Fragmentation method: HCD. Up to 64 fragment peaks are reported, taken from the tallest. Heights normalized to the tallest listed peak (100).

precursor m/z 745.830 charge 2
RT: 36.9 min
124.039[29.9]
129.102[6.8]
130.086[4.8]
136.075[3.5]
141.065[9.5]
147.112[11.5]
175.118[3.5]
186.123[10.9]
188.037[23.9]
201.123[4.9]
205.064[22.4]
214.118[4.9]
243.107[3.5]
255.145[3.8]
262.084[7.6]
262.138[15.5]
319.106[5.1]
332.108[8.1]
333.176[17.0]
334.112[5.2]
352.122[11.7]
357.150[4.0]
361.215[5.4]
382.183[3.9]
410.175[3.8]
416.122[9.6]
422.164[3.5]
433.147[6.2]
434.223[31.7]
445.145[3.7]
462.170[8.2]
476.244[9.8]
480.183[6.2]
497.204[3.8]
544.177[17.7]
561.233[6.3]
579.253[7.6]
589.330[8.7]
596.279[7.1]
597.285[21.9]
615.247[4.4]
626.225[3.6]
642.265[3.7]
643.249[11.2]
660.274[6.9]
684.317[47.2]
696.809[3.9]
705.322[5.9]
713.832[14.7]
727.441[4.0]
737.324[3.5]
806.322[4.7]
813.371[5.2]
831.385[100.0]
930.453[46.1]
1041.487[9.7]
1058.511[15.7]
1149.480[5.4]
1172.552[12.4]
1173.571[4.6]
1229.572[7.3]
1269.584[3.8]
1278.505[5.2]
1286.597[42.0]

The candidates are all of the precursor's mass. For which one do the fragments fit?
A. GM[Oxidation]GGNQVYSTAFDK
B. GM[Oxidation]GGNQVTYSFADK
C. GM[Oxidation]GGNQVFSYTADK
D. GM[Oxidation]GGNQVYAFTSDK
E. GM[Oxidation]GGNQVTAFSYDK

Answer: C

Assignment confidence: almost certain, 99%
Marked peaks: 129.102 is y1-H2O | 130.086 is y1-NH3 | 136.075 is Y immonium | 141.065 is b2-CH4SO | 147.112 is y1 | 205.064 is b2 | 243.107 is internal-NQ | 262.084 is b3 | 262.138 is y2 | 319.106 is b4 | 333.176 is y3 | 357.150 is internal-GGNQ | 416.122 is b5-NH3 | 433.147 is b5 | 434.223 is y4 | 544.177 is b6-NH3 | 596.279 is b7-CH4SO | 597.285 is y5 | 642.265 is b7-H2O | 643.249 is b7-NH3 | 660.274 is b7 | 684.317 is y6 | 713.832 is precursor-CH4SO++ | 813.371 is y7-H2O | 831.385 is y7 | 930.453 is y8 | 1041.487 is y9-NH3 | 1058.511 is y9 | 1172.552 is y10 | 1229.572 is y11 | 1286.597 is y12